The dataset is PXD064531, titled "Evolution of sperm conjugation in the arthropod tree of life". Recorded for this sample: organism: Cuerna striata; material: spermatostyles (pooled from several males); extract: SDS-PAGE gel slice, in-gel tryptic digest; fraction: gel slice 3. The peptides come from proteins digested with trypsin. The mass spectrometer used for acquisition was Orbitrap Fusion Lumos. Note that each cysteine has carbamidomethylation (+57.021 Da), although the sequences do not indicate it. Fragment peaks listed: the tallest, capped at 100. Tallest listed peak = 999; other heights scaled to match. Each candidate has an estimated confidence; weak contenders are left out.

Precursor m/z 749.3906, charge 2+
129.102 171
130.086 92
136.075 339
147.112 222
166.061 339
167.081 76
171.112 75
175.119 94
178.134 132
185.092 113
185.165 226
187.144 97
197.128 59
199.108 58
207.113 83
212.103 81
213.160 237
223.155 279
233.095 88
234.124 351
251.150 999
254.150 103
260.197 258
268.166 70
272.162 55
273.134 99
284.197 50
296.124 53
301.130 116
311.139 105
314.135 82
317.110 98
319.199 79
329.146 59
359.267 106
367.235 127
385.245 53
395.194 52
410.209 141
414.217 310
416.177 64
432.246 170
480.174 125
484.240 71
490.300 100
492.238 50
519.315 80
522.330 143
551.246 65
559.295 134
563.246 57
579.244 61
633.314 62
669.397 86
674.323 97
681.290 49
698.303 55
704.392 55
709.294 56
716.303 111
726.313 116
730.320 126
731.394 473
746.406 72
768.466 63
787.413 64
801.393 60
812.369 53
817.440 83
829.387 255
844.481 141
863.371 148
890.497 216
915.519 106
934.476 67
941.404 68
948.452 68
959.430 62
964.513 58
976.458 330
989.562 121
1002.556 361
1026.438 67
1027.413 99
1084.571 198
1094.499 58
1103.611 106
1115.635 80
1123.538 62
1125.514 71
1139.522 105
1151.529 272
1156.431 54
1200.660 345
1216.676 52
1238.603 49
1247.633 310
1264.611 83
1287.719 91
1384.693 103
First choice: LHYSNDVFYVLK [99%]
Modified residues: none
Formula: C72H104N16O19
Theoretical neutral mass: 1496.7664 Da
Share of listed intensity explained: 39%
Precursor neutral mass: 1496.767 Da
Annotated peaks: 251.150 [b2]; 136.075 [Y immonium]; 976.458 [b8]; 414.217 [b3]; 1247.633 [y10]; 223.155 [a2]; 260.197 [y2]; 829.387 [b7]; 147.112 [y1]; 1084.571 [y9]; 129.102 [y1-H2O]; 522.330 [y4]; 410.209 [internal VFY]; 730.320 [b6]; 480.174 [internal YSND]; 359.267 [y3]; 1139.522 [b9]; 1384.693 [y11]; 317.110 [internal SND]; 130.086 [y1-NH3]; 669.397 [y5]; 416.177 [internal SNDV]; 768.466 [y6]; 959.430 [b8-NH3]; 801.393 [a7]; 329.146 [internal NDV]; 812.369 [b7-NH3]; 1238.603 [b10]
Probably co-isolated: EMANNNERPIIFALSNPTSK, charge 3, m/z 749.38; its peaks: 432.246 [y4]; 746.406 [y7]; 817.440 [y8]; 964.513 [y9]